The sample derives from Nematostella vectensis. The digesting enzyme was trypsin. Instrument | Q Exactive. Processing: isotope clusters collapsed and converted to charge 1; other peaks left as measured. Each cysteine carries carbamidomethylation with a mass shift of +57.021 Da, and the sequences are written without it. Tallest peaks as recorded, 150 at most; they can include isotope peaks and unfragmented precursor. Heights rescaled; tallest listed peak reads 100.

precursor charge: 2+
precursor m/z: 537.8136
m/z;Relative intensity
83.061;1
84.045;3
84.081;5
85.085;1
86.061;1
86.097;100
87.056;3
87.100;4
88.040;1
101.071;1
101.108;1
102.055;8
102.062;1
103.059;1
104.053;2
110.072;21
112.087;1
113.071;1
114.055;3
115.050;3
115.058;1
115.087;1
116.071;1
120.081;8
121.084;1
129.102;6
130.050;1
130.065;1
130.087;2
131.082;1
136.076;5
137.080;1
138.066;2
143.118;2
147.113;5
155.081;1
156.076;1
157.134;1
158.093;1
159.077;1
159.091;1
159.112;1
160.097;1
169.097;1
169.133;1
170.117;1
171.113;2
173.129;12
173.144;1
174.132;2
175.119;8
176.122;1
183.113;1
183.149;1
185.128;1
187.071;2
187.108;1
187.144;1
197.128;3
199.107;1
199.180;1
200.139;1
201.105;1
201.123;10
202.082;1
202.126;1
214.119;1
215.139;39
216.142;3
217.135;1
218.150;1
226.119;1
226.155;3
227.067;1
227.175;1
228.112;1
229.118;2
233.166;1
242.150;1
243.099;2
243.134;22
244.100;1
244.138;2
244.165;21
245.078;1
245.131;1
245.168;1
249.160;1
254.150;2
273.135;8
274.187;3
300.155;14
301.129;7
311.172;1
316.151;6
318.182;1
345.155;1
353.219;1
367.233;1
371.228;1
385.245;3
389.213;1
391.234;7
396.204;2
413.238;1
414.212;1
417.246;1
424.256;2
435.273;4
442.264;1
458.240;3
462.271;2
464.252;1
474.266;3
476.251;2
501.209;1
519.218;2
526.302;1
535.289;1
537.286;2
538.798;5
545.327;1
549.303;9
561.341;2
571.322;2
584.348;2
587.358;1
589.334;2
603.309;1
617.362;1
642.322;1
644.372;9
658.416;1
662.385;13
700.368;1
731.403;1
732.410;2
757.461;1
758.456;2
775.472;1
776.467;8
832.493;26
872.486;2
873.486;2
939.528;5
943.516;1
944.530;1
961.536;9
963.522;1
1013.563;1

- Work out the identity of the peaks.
  immonium E-18 = 84.045, immonium K-17 = 84.081, immonium K-17 isotope = 85.085, immonium L/I = 86.097, immonium L/I isotope = 87.100, immonium K = 101.108, immonium E = 102.055, immonium E isotope = 103.059, immonium F = 120.081, immonium F isotope = 121.084, y1-18 = 129.102, y1-17 = 130.087, SA-28 internal = 131.082, GL-28 internal = 143.118, y1 = 147.113, SA internal = 159.077, GL internal = 171.113, LS-28 internal = 173.129, LS-28 internal isotope = 174.132, LS-18 internal = 183.113, EG internal = 187.071, LL-28 internal = 199.180, LS internal = 201.123, LS internal isotope = 202.126, a2 = 215.139, a2 isotope = 216.142, FP-28 internal = 217.135, y2-18 = 226.155, LL internal = 227.175, b2 = 243.134, b2 isotope = 244.138, y2 = 244.165, FP internal = 245.131, y2 isotope = 245.168, b3 = 300.155, GLLS internal = 371.228, a4 = 385.245, y3 = 391.234, b4 = 413.238, y4 = 462.271, y5 = 549.303, y6-18 = 644.372, y6 = 662.385, y7-18 = 757.461, y7 = 775.472, y8 = 832.493, y9-18 = 943.516, y9 = 961.536

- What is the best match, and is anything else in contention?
  IEGLLSAFPK (prob. 99%)

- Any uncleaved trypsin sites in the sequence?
  Zero.

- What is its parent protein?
  Coatomer subunit delta (NEMVEDRAFT_v1g192736, A7SRJ1), residues 29 to 38; it is shared, with other genes numbering 1.